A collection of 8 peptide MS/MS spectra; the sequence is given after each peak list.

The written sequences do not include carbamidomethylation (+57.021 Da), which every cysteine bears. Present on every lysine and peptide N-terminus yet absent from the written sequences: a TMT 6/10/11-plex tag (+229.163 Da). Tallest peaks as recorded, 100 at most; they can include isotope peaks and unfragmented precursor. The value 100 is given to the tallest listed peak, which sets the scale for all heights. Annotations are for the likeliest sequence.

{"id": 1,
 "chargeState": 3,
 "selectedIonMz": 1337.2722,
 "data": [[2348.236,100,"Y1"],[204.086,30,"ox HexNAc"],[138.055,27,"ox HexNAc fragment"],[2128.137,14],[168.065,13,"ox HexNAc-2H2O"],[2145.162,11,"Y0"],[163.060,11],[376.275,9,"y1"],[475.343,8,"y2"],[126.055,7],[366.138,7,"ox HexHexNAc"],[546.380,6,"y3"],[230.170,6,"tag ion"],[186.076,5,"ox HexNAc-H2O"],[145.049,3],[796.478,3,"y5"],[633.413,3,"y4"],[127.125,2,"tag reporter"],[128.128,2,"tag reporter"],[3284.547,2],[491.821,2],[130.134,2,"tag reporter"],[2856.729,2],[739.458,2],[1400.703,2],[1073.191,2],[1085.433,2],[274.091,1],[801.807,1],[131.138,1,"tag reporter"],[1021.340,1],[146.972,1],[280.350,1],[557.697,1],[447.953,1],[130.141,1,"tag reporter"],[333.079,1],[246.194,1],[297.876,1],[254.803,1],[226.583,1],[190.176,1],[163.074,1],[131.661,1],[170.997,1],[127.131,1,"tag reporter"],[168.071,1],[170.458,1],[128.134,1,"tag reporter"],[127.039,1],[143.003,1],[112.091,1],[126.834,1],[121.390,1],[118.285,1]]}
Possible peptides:
- LWN[Glycan:HexNAc2Hex9]STFLEEYSAVK: 90%
Elemental formula: C165[13C]8H271N21[15N]2O83; Residues the ladder does not order: L1-E9

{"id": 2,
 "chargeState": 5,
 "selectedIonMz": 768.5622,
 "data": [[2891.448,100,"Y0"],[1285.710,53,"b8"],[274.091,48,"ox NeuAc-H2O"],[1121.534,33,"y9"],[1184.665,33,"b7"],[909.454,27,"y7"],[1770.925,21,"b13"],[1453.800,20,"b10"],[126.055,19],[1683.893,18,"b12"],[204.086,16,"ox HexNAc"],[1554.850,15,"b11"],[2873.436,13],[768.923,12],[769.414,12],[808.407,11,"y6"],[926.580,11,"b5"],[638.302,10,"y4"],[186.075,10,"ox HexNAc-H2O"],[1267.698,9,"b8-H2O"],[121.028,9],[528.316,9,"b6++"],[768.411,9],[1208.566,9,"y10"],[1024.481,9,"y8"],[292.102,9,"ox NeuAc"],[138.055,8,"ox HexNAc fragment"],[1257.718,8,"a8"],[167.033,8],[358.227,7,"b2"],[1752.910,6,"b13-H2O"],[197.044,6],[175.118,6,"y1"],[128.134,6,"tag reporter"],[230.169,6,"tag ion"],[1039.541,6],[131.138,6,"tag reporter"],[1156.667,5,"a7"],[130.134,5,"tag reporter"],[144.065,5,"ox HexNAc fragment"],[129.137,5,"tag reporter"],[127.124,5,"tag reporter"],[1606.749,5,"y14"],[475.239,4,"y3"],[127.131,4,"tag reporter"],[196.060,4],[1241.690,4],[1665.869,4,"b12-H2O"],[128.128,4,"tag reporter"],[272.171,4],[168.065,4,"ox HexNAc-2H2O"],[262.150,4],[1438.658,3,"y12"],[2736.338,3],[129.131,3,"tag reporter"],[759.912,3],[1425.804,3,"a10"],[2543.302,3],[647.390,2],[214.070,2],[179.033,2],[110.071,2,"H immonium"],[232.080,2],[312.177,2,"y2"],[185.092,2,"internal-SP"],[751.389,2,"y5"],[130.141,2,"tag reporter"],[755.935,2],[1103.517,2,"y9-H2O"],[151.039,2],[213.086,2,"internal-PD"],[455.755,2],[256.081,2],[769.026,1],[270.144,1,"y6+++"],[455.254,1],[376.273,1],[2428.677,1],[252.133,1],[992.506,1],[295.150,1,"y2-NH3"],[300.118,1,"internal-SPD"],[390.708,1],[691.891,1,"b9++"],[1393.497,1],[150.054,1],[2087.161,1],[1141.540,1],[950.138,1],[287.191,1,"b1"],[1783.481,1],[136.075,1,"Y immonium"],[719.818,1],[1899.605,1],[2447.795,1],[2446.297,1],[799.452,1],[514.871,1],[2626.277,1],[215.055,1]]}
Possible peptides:
- GAPNKEETPATESPDTGLYYHR, carrying O-linked sugar of composition HexNAc1Hex1NeuAc2 (+947.323 Da) at an undetermined site: 90%

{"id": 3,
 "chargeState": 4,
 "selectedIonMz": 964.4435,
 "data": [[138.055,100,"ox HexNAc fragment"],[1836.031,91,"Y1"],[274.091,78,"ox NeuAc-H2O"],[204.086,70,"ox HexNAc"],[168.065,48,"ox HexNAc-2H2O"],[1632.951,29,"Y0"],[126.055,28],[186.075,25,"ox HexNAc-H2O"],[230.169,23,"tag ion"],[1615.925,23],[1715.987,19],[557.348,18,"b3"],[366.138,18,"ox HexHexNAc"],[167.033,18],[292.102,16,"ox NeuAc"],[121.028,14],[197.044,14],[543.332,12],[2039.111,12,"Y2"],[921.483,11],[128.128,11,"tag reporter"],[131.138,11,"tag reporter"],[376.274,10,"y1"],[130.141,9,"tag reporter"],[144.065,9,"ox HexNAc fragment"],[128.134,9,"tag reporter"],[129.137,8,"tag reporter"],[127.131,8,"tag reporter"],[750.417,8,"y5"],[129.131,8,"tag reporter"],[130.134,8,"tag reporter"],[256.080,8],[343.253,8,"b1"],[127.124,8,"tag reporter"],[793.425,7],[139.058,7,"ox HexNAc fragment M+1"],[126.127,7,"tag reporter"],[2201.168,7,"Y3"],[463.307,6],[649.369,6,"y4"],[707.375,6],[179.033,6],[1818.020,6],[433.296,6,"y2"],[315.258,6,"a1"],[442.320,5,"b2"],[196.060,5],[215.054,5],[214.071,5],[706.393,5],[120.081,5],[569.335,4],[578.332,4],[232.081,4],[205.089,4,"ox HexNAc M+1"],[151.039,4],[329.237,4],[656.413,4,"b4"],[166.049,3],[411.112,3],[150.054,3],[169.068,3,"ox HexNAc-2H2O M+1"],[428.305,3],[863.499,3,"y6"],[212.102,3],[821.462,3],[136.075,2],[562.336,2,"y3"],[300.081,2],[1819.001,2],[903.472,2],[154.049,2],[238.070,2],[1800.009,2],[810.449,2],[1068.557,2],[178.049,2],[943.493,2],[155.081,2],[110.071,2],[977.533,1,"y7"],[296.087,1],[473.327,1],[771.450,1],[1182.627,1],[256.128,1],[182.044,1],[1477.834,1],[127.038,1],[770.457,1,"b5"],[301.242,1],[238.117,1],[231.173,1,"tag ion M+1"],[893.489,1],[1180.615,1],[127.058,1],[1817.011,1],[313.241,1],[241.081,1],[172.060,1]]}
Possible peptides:
- IVDVNLTSEGK with an N-glycan of about 2222 Da, composition not settled: 90%

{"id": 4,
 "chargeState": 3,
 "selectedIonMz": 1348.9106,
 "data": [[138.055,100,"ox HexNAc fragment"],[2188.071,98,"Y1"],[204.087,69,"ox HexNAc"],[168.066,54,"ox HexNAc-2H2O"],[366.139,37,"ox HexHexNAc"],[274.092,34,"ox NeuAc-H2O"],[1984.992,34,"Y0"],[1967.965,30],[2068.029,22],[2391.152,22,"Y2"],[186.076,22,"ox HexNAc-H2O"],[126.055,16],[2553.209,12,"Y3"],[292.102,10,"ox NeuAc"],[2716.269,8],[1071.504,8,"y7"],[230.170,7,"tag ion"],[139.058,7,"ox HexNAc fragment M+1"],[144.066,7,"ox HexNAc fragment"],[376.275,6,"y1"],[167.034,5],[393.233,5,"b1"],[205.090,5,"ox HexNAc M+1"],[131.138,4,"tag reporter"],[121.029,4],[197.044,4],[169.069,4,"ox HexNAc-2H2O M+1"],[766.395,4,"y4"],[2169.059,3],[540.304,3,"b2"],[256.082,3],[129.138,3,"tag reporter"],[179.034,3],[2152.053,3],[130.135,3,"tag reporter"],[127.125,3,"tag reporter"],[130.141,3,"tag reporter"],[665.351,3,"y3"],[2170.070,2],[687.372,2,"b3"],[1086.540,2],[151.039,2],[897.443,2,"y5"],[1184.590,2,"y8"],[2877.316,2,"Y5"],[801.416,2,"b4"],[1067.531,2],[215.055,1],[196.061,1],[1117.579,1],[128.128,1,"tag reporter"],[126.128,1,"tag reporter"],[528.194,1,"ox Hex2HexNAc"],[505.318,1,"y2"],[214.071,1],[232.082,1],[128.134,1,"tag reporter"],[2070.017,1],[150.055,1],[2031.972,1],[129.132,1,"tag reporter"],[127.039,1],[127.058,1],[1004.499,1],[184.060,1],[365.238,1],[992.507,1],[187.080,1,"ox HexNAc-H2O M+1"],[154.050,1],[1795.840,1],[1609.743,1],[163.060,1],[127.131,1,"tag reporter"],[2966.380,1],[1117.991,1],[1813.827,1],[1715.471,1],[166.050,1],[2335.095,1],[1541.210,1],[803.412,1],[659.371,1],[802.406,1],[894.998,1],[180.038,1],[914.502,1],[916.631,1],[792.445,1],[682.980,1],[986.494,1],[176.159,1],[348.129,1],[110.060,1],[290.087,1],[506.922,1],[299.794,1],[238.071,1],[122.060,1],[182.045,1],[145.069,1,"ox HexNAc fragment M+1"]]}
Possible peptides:
- YFFNLSSMTCEK with an N-glycan of about 2060 Da, composition not settled: 90%

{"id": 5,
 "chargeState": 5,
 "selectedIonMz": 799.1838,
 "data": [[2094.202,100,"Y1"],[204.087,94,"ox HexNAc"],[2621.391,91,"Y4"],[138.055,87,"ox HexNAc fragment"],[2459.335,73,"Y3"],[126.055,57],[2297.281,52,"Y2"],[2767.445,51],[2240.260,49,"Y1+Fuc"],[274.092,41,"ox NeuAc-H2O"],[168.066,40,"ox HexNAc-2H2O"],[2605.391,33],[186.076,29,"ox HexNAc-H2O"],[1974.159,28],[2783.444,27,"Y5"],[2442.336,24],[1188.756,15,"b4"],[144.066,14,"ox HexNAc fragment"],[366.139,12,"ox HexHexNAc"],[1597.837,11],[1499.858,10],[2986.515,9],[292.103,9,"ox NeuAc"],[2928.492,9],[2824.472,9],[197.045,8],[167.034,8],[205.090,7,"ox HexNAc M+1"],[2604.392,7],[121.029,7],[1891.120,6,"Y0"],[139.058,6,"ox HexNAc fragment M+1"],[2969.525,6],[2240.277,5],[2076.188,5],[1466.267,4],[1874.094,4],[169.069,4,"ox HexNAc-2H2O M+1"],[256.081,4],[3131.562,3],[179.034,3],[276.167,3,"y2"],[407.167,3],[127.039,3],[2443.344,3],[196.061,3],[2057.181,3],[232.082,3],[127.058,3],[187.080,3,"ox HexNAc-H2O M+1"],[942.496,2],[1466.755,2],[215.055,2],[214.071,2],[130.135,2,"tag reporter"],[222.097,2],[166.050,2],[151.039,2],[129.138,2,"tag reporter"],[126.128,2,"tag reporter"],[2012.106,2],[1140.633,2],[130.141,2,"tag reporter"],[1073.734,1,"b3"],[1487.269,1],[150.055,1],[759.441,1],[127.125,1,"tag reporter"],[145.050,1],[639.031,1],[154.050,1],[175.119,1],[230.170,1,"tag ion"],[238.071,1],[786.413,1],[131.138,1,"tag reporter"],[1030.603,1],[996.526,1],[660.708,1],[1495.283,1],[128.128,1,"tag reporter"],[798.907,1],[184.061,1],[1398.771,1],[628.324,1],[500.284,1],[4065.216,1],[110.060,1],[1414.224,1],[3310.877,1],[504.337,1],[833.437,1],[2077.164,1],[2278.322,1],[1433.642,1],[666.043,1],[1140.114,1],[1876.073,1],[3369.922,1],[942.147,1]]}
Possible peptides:
- KKEDALN[Glycan:HexNAc5Hex4Fuc1NeuAc1]ETR: 90%
Elemental formula: C154[13C]12H278N25[15N]3O82; Residues the ladder does not order: K1-E3, A5-E8, T9-R10

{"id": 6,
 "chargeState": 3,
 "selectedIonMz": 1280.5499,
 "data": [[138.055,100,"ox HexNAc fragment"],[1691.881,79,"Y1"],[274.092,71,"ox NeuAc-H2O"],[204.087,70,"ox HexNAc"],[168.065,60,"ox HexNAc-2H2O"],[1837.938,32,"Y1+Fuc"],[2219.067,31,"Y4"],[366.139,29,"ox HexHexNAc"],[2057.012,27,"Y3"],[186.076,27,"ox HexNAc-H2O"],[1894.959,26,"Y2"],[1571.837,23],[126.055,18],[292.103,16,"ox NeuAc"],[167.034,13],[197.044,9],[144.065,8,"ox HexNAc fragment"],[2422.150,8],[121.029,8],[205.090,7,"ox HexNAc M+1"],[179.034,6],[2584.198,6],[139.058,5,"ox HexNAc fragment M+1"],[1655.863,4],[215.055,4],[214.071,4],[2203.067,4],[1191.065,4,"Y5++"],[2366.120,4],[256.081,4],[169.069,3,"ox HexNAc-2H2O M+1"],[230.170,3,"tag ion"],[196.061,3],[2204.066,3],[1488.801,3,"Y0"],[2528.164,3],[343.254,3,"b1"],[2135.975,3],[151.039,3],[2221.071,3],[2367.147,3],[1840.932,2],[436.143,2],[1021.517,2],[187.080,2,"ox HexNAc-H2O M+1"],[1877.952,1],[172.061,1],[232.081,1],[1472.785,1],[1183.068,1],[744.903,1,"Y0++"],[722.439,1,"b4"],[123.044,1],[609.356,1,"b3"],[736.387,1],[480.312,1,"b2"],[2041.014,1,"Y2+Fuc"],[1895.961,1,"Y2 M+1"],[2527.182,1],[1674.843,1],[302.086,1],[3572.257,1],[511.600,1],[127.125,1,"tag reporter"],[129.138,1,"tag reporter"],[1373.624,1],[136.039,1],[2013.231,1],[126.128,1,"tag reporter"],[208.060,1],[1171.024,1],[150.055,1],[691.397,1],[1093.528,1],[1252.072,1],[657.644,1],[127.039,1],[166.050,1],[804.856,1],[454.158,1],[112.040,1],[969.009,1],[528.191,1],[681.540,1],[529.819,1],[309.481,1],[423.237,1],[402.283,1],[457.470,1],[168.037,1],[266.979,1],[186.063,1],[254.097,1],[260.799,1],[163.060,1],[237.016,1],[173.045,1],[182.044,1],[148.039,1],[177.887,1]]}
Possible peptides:
- LHEITN[Glycan:HexNAc4Hex5Fuc1NeuAc2]ETFR: 90%
Elemental formula: C153[13C]4H252N23[15N]O85; Residues the ladder does not order: T5-R10

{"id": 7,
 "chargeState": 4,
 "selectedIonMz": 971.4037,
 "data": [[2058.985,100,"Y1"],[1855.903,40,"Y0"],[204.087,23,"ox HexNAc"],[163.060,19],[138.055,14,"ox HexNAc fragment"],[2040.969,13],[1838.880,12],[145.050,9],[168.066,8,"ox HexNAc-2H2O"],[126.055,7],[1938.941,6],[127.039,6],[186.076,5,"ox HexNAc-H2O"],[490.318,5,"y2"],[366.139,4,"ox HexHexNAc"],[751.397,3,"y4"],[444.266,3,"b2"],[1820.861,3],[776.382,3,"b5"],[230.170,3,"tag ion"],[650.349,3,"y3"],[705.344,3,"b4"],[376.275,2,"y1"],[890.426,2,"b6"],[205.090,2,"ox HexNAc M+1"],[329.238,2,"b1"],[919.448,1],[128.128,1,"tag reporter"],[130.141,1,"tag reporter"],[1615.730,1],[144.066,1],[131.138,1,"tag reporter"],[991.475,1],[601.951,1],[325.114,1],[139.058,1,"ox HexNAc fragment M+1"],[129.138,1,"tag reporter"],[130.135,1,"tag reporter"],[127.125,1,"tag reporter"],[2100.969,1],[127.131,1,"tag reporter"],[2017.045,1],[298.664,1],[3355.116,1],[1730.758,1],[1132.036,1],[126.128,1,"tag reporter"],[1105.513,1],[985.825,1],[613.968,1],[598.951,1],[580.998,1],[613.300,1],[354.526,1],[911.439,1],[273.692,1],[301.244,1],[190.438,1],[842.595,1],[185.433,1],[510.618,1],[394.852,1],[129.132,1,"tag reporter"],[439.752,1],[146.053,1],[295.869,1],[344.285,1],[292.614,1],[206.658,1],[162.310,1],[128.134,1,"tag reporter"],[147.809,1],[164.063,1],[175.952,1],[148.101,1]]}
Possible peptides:
- VDCTANTN[Glycan:HexNAc2Hex10]TCNK: 90%
Elemental formula: C144[13C]8H254N22[15N]2O87S2; Residues the ladder does not order: C3-T4, T7-N8

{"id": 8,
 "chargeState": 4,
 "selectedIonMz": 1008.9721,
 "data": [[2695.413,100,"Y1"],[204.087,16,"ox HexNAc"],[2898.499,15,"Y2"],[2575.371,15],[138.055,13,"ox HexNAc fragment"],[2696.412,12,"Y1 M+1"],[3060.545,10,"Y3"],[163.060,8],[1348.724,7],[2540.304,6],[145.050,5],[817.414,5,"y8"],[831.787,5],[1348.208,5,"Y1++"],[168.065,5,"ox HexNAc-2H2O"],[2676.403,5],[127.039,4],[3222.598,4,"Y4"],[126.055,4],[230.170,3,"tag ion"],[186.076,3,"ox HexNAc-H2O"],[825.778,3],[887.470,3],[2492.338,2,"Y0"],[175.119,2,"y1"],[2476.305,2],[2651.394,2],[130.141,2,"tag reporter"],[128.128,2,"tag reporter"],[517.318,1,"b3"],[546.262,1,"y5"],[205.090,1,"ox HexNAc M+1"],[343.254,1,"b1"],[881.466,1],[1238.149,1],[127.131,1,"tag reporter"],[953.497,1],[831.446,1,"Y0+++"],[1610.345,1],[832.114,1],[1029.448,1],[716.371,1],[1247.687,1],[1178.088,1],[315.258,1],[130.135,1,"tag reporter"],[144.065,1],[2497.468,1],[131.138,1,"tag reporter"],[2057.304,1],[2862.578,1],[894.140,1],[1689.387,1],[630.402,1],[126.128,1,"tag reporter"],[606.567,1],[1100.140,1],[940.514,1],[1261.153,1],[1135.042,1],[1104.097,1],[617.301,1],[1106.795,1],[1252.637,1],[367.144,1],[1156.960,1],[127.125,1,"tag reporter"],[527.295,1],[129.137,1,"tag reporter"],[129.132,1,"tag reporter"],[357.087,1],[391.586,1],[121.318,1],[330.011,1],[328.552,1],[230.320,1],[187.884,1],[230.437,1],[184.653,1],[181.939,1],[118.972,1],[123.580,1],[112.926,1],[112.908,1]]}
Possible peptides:
- ISSLQTTEKN[Glycan:HexNAc2Hex7]DTVAGQGER: 90%
Elemental formula: C156[13C]8H276N30[15N]2O83; Residues the ladder does not order: L4-D11, T12-A14, G15-E18

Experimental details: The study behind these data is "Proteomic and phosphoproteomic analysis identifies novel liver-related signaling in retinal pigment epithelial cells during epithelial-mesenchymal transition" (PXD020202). This one is from Homo sapiens. For digestion, trypsin was used. MS instrument: Q Exactive. Fragment m/z values are singly charged equivalents where a charge could be assigned, and as recorded otherwise.